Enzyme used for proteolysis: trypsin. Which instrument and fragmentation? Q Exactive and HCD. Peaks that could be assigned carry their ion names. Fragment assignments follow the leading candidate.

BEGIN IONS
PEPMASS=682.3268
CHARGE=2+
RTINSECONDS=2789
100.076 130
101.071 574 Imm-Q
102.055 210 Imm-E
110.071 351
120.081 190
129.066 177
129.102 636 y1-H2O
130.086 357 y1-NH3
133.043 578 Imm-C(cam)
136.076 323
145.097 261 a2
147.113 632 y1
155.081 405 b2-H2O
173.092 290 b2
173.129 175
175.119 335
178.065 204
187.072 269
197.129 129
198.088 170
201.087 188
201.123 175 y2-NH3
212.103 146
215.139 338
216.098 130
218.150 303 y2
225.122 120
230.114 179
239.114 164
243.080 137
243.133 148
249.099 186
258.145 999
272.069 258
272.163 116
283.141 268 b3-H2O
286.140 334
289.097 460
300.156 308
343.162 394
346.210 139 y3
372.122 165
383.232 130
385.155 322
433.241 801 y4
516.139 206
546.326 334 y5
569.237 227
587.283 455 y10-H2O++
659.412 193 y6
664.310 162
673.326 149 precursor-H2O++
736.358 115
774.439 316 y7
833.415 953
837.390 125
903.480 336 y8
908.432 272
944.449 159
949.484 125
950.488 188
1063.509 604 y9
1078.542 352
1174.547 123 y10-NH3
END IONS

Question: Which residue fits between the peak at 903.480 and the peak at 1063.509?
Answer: With a residue mass of 160.031, cysteine (C) with carbamidomethylation matches the gap of 160.029.

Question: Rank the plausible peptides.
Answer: ATQC(+57.02)EDLLSQAK, good, 90%